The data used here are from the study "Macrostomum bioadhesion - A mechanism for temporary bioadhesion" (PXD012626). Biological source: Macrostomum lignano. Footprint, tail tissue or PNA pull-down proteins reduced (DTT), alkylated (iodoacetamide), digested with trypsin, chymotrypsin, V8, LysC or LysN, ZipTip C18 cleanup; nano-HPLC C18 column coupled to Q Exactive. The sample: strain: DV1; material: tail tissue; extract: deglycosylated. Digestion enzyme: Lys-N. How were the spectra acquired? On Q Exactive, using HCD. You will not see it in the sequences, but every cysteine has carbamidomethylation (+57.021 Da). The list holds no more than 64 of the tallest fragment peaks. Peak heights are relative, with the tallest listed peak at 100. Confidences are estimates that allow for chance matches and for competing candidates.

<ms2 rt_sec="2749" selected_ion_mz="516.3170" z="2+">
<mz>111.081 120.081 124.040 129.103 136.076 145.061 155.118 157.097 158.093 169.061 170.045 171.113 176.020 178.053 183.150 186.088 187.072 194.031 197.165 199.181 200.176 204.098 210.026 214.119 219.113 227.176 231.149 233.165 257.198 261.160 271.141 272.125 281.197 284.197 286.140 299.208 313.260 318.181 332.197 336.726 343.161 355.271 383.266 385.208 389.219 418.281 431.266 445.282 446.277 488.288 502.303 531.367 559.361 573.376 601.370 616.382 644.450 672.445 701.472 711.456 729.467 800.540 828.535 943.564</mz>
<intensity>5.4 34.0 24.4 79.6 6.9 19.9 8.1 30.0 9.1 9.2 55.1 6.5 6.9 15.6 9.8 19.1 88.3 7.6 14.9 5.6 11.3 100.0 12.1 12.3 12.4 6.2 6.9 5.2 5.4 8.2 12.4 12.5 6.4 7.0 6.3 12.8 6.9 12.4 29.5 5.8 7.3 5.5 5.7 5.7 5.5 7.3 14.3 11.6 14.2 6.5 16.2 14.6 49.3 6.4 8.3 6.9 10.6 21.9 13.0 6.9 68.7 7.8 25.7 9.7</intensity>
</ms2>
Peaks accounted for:
204.098: y2 +NA
299.208: b3 +KVA
446.277: b4 +F
559.361: b5 +L
672.445: b6 +L
336.726: b6++
729.467: b7 +G
828.535: b8 +V
186.088: y2-H2O
187.072: y2-NH3
286.140: y3-NH3
343.161: y4-NH3
281.197: b3-H2O
711.456: b7-H2O
200.176: a2
418.281: a4
531.367: a5
644.450: a6
701.472: a7
800.540: a8
129.103: internal-GV-CO
157.097: internal-GV
171.113: internal-VA
199.181: internal-LL-CO
214.119: internal-VN
219.113: internal-AF
227.176: internal-LL
233.165: internal-FL-CO
261.160: internal-FL
271.141: internal-GVN
284.197: internal-LLG
318.181: internal-VAF
332.197: internal-AFL
383.266: internal-LLGV
431.266: internal-VAFL
445.282: internal-AFLL
120.081: imm F
Putative peptide: KVAFLLGVNA (prob. 0.99)
Modifications: none; Error: +1.9 ppm; Share of listed intensity explained: 72%; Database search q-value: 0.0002; Precursor neutral mass: 1030.619 Da